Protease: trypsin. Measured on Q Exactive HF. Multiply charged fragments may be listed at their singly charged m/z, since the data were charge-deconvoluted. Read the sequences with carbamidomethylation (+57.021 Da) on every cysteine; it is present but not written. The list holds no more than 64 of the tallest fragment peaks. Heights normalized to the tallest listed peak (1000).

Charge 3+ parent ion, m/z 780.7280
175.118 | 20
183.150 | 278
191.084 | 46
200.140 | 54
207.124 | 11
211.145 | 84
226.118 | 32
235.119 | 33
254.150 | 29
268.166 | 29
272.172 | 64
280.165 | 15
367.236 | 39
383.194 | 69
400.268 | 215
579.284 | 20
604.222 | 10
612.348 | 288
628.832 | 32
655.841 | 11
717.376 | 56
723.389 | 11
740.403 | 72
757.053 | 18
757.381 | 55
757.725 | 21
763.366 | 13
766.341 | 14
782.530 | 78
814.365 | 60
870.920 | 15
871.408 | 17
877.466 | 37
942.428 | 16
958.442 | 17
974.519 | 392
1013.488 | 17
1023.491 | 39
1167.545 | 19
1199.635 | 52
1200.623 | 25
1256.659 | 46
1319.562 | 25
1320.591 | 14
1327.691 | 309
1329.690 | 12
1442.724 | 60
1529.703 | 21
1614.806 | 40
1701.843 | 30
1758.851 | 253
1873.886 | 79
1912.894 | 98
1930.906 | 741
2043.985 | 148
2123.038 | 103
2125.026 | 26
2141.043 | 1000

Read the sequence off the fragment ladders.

The neutral mass is 2339.162 Da for the 3+ precursor at m/z 780.7280.

y series, reading in from the C-terminus, initial value water plus a proton (19.018):
y1 175.118: +156.100 = R
y2 272.172: +97.054 = P
y3 400.268: +128.096 = K
y5 612.348: +212.080 = a gap (could be D + P, in either order)
y6 740.403: +128.055 = Q
y7 877.466: +137.063 = H
y8 974.519: +97.053 = P
y10 1199.635: +225.116 = a gap (could be P + Q, in either order)
y11 1256.659: +57.024 = G
y12 1327.691: +71.032 = A
y13 1442.724: +115.033 = D
y15 1614.806: +172.082 = a gap (could be A + T, in either order)
y16 1701.843: +87.037 = S
y17 1758.851: +57.008 = G
y18 1873.886: +115.035 = D
y19 1930.906: +57.020 = G
y20 2043.985: +113.079 = L/I
y21 2141.043: +97.058 = P
From the last y ion to the whole peptide (MH+): 199.13 = a gap (could be A + K, in either order)

Beginning at a proton (1.007), read the b ions from the N-terminus:
b2 200.140: +199.133 = a gap (could be A + K, in either order)
b? 1013.488: +813.348 = an open gap

Sequence with mass gaps: <199.133>PLGDGS<172.082>DAG<225.116>PHQ<212.080>KPR. L stands for leucine or isoleucine, which have the same mass.

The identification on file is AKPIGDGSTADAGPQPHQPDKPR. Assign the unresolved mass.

AK accounts for the 199.133 gap (calc. 199.132).
TA accounts for the 172.082 gap (calc. 172.085).
PQ accounts for the 225.116 gap (calc. 225.111).
PD accounts for the 212.080 gap (calc. 212.080).
The whole peptide comes to 2339.162 Da, against 2339.162 measured.

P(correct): 0.99
Explained peaks: y1 at 175.118 | int PI-CO at 183.150 | b2 at 200.140 | int PH-CO at 207.124 | int PI at 211.145 | int PQ at 226.118 | int PH at 235.119 | int PIG at 268.166 | y2 at 272.172 | b3-NH3 at 280.165 | int PIGD at 383.194 | y3 at 400.268 | y5 at 612.348 | y11(2+) at 628.832 | y12-NH3(2+) at 655.841 | y6-NH3 at 723.389 | y6 at 740.403 | y22(3+) at 757.053 | y14(2+) at 757.381 | y17-H2O(2+) at 870.920 | y7 at 877.466 | y8 at 974.519 | b11 at 1013.488 | y10 at 1199.635 | y11 at 1256.659 | y12 at 1327.691 | y13 at 1442.724 | y15 at 1614.806 | y16 at 1701.843 | y17 at 1758.851 | y18 at 1873.886 | y19-H2O at 1912.894 | y19 at 1930.906 | y20 at 2043.985 | y21-H2O at 2123.038 | y21 at 2141.043